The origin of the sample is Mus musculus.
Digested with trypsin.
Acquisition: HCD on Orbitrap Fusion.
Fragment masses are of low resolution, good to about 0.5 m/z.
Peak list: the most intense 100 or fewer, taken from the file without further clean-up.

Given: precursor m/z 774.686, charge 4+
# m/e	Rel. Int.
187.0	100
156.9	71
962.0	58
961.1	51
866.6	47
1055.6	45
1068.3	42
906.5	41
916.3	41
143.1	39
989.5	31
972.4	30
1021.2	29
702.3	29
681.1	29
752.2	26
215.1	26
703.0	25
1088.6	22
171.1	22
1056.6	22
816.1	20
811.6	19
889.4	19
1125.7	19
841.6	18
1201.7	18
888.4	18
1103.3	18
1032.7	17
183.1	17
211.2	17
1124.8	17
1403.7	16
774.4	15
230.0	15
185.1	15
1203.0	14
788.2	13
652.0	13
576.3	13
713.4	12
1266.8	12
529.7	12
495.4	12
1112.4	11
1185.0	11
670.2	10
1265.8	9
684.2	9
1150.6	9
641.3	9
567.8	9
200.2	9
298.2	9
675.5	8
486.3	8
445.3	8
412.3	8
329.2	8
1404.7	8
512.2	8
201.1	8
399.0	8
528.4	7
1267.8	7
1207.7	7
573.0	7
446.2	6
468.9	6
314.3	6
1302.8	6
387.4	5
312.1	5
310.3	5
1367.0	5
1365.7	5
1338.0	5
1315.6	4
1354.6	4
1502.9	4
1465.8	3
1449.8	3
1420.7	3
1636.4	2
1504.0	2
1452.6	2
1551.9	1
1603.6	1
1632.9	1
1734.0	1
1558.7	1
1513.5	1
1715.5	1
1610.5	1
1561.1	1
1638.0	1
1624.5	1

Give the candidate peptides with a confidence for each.
TLTVERLLEPLVTQVTTLVNTSNKGPSGK
How sure: confident, 98%
Other contenders: none found

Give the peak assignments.
445.3,y5
989.5,y10
495.4,y10 2+
1088.6,y11
1201.7,y12
1302.8,y13
652.0,y13 2+
1403.7,y14
702.3,y14 2+
468.9,y14 3+
1502.9,y15
752.2,y15 2+
816.1,y16 2+
866.6,y17 2+
916.3,y18 2+
972.4,y19 2+
1021.2,y20 2+
681.1,y20 3+
961.1,y27 3+
215.1,b2
1055.6,b9
528.4,b9 2+
1265.8,b11
1465.8,b13
1354.6,b25 2+
298.2,b3-H2O
187.0,a2
1056.6,b9 M+1
1404.7,y14 M+1
1504.0,y15 M+1

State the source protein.
Catenin alpha-2 (Ctnna2, Q61301), residues 21 to 49.

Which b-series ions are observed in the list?
b2, b9, b11, b13 and b25.

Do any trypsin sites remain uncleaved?
The number of missed sites is 2: after R6 and K24.